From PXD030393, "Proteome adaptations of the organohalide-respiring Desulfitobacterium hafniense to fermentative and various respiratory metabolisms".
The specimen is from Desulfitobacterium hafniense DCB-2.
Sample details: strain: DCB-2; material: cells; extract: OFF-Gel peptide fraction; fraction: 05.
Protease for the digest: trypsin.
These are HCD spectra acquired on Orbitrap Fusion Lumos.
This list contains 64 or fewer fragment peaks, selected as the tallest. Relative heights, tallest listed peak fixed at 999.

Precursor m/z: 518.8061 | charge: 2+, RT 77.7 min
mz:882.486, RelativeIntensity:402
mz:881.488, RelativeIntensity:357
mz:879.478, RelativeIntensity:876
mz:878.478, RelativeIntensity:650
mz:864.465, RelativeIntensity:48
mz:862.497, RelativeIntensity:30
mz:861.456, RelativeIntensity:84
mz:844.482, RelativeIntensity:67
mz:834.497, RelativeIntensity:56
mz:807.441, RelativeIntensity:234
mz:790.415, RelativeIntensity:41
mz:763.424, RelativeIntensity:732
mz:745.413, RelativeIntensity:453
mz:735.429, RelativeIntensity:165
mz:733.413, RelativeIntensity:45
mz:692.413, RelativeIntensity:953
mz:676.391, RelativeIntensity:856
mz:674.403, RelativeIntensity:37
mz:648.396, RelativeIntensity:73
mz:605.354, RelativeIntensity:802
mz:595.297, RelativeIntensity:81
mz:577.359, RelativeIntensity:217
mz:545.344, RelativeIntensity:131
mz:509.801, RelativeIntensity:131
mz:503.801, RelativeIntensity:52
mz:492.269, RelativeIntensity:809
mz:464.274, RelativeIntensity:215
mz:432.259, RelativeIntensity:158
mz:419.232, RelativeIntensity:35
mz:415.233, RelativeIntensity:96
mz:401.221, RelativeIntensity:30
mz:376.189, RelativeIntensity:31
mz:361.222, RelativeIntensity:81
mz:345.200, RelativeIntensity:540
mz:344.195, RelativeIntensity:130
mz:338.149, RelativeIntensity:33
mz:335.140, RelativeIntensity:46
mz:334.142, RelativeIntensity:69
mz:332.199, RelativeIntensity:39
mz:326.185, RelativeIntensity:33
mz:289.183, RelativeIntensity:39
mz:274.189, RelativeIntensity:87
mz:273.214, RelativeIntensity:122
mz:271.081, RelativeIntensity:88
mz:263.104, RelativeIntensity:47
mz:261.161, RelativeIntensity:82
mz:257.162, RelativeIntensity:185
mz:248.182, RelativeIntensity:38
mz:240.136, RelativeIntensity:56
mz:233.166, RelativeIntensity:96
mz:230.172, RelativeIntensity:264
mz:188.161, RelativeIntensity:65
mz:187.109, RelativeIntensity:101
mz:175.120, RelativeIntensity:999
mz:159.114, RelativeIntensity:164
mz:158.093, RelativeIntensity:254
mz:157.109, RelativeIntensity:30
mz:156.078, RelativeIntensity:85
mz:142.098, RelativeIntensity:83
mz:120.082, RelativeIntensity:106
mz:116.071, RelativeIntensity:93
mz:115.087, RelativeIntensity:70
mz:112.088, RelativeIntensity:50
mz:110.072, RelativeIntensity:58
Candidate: (+229.16)-DFIASVR, probability 0.99
Chemical formula: C44[13C]4H78N11[15N]O13
Theoretical neutral mass: 1035.5916 Da
Explained intensity: 70%
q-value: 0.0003
Taxon: Desulfitobacterium hafniense
Observed mass: 1035.598 Da
Peak assignments:
m/z 112.09: immonium R-NH3
m/z 120.08: immonium F
m/z 157.11: y1-H2O
m/z 158.09: y1-NH3
m/z 159.11: int. SV-CO
m/z 175.12: y1
m/z 187.11: int. SV
m/z 230.17: whole tag
m/z 233.17: int. FI-CO
m/z 257.16: y2-NH3
m/z 261.16: int. FI
m/z 274.19: y2
m/z 332.20: int. FIA
m/z 344.20: y3-NH3
m/z 345.20: b1
m/z 361.22: y3
m/z 415.23: y4-NH3
m/z 419.23: int. FIAS
m/z 432.26: y4
m/z 464.27: a2
m/z 492.27: b2
m/z 509.80: precursor-H2O++
m/z 545.34: y5
m/z 577.36: a3
m/z 605.35: b3
m/z 648.40: a4
m/z 674.40: y6-H2O
m/z 676.39: b4
m/z 692.41: y6
m/z 735.43: a5
m/z 745.41: b5-H2O
m/z 763.42: b5
m/z 834.50: a6
m/z 844.48: b6-H2O
m/z 862.50: b6